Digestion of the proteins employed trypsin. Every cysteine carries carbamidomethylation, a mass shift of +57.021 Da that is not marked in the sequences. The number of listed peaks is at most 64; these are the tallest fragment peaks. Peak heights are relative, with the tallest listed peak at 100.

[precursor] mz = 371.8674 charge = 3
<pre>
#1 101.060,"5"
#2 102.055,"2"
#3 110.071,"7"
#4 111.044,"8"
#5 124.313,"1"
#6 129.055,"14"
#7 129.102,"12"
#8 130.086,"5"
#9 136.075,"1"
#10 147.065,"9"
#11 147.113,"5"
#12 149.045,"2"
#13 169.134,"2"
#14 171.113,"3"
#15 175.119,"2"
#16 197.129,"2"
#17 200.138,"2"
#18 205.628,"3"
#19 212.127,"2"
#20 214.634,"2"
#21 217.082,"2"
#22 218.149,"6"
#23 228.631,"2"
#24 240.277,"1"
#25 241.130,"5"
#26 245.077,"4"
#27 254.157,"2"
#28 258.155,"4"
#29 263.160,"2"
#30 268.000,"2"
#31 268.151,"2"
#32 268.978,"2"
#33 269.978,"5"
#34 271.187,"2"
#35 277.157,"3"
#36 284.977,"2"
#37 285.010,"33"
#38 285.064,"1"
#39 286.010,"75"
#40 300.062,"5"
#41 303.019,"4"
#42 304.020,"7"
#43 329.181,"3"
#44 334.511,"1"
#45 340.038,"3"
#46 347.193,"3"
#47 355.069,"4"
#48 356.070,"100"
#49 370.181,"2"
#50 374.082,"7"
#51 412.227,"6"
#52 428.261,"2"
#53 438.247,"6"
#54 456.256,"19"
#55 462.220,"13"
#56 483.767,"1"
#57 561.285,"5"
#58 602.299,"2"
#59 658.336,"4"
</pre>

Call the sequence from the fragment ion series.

Neutral mass 1112.580 Da (precursor m/z 371.8674, 3+).

y ladder (C-terminus first), start = water + proton (19.018):
y1 147.113: +128.095 = K
y2 218.149: +71.036 = A
y3 347.193: +129.044 = E
y4 462.220: +115.027 = D
y5 561.285: +99.065 = V
y6 658.336: +97.051 = P
MH+ minus the last y ion: 455.25 = an unread stretch

b-ion ladder, read starting at the N-terminus, from a single proton (1.007):
b2 258.155: +257.148 = a gap that could be E + K, or R + T
b4 456.256: +198.101 = a gap that could be P + T

Result: [257.148 Da][198.101 Da]PVDEAK, incomplete where a mass is shown.

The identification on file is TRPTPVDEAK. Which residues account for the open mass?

TR weighs 257.149, for the gap of 257.148.
PT weighs 198.100, for the gap of 198.101.
Peptide mass: 1112.583 Da (calculated).

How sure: 0.99
Explained peaks: E immonium = 102.055, y1-H2O = 129.102, y1-NH3 = 130.086, y1 = 147.113, y2-H2O = 200.138, y2 = 218.149, b4^2 = 228.631, b2-NH3 = 241.130, b2 = 258.155, b5-H2O^2 = 268.151, b5^2 = 277.157, y3-H2O = 329.181, y3 = 347.193, a4 = 428.261, b4-H2O = 438.247, b4 = 456.256, y4 = 462.220, y5 = 561.285, y6 = 658.336